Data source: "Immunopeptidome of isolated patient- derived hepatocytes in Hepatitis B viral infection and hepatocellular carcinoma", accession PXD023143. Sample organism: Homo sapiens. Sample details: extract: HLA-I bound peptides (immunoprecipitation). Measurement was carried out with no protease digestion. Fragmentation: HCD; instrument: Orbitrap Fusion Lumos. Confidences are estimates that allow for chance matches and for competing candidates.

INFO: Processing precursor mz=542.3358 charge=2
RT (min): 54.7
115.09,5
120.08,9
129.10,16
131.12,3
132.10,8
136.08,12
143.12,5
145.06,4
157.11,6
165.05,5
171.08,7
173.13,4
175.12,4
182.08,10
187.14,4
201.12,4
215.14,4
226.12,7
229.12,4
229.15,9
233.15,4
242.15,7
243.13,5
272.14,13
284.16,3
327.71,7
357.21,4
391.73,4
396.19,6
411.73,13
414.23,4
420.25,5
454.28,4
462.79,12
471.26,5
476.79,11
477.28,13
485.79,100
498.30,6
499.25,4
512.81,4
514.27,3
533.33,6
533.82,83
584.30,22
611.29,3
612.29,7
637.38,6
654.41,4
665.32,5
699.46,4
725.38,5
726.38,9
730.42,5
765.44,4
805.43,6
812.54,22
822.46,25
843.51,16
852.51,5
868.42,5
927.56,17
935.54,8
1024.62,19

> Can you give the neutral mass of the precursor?
Neutral mass = 2 × (m/z − 1.00728) = 1082.657 Da.

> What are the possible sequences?
RDLIRQGIL, 99%

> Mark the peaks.
precursor-NH3 2+ at 533.82 | b7-NH3 at 822.46 | y7 at 812.54 | y8 at 927.56 | b7-NH3 2+ at 411.73 | b2 at 272.14 | b8 2+ at 476.79 | b8-NH3 at 935.54 | y1 at 132.10 | b5 2+ at 327.71 | b4 at 498.30 | precursor-H2O 2+ at 533.33 | b5-NH3 at 637.38 | b7 2+ at 420.25 | y6 at 699.46 | b6 2+ at 391.73 | b6-NH3 at 765.44 | b5 at 654.41

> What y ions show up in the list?
y1, y6, y7 and y8.

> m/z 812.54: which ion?
Identity of m/z 812.54: y7 - the last 7 residues (LIRQGIL), charge 1+.

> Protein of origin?
NEDD8-activating enzyme E1 regulatory subunit (NAE1, Q13564), residues 244 to 252.

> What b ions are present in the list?
b2, b4, b5, b6, b7 and b8.